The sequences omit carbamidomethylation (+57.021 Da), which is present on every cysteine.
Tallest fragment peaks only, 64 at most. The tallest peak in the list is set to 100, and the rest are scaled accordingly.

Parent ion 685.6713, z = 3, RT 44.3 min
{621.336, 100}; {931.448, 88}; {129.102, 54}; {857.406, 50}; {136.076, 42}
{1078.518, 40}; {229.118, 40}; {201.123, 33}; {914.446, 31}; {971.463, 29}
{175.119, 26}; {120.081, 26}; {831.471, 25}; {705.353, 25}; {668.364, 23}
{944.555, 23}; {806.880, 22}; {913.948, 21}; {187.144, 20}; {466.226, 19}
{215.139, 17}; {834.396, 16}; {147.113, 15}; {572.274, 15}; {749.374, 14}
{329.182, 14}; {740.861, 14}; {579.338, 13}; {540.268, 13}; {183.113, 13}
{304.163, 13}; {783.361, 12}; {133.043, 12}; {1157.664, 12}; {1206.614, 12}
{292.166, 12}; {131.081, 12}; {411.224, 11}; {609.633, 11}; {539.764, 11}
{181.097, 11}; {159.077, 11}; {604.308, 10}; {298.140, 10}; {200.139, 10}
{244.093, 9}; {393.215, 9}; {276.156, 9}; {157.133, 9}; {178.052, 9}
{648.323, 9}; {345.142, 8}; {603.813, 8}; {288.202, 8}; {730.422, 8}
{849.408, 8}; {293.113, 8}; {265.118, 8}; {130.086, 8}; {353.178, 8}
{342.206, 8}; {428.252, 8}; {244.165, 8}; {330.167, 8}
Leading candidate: LDITDQYKFPEGSKEER (high)
Calculated mass: 2053.9956 Da | Explained intensity: 59% | Cleavages seen: 13 of 16 | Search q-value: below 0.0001 | Protein's organism: Dicentrarchus labrax | Measured neutral mass: 2053.992 Da | Stretches of unproven order: Q6-Y7, S13-E15
Ion assignments: y8 931.448 | y14(2+) 857.406 | immonium Y 136.076 | y9 1078.518 | b2 229.118 | a2 201.123 | y15(2+)+i 914.446 | y16(2+) 971.463 | y1 175.119 | immonium F 120.081 | y6 705.353 | y13(2+) 806.880 | y15(2+) 913.948 | int IT-28 187.144 | y8(2+) 466.226 | int IT 215.139 | y7 834.396 | y12(2+) 749.374 | y12-17(2+) 740.861 | b5-18 540.268 | y2 304.163 | y10 1206.614 | int YK 292.166 | y15(3+) 609.633 | y9(2+) 539.764 | int DQ 244.093 | y5 648.323 | int TDQ 345.142 | y10(2+) 603.813 | b7 849.408 | y6(2+) 353.178 | b3 342.206 | int DIT 330.167

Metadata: Species: Dicentrarchus labrax. Recorded for this sample: material: blood serum. The peptides result from digestion with trypsin. MS instrument: Orbitrap Exploris 480.